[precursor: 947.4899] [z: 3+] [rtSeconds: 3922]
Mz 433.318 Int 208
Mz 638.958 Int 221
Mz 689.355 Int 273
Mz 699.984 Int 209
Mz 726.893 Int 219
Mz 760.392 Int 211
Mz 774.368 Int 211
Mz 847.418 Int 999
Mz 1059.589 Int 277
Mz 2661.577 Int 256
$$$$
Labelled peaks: y6 at 689.355 | y7 at 760.392 | y8 at 847.418 | y10 at 1059.589
Top hit: EGDELVGAVLAAAEDDLLLVSAEGQSIR, 60%
Measured neutral mass: 2839.448 Da

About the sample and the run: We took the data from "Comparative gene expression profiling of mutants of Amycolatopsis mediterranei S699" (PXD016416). Taxonomy: Amycolatopsis mediterranei S699. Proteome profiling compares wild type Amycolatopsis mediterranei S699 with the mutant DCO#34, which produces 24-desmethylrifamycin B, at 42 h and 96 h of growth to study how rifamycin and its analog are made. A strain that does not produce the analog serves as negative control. Proteins were subjected to digestion with trypsin. Acquisition was done on Q Exactive.